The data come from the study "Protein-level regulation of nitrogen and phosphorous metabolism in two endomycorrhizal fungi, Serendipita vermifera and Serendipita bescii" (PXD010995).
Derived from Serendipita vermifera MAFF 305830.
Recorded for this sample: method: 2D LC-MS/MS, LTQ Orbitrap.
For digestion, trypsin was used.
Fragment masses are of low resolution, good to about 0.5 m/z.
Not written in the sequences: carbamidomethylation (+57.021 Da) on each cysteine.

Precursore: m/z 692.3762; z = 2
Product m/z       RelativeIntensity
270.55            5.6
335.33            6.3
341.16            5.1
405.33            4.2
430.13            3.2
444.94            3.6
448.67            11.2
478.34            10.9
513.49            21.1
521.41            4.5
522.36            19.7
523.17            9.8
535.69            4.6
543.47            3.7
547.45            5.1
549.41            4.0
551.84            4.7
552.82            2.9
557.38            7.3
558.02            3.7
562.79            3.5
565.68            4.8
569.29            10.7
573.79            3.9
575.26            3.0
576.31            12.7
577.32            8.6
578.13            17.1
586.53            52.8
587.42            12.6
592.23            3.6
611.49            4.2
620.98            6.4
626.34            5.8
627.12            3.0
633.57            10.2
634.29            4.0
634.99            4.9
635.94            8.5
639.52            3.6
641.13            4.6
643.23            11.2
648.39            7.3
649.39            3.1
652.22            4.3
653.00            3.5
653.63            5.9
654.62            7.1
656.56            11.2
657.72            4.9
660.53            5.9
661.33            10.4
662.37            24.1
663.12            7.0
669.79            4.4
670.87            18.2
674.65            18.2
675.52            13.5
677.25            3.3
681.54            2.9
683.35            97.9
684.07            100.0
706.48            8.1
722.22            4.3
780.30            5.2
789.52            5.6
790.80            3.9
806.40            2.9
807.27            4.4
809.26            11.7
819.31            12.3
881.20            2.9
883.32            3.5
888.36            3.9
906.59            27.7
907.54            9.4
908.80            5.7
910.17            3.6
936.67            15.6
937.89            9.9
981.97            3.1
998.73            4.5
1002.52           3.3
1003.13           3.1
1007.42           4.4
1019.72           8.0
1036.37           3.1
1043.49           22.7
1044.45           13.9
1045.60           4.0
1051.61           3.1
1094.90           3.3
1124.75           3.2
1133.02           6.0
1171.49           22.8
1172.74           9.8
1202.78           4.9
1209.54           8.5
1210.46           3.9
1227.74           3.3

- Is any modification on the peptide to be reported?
  Negative.

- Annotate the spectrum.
  335.33 y3 +TSK, 706.48 y6 +EEL, 819.31 y7 +I, 906.59 y8 +S, 1043.49 y9 +H, 522.36 y9++, 1171.49 y11 +GA, 586.53 y11++, 643.23 y12++ +I, 341.16 b4, 478.34 b5 +H, 936.67 b9, 513.49 y9-H2O++, 547.45 b6-H2O, 660.53 b7-H2O, 789.52 b8-H2O, 683.35 precursor-H2O++, 907.54 y8 iso1, 1044.45 y9 iso1

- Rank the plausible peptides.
  VIGAHSIEELTSK, 99%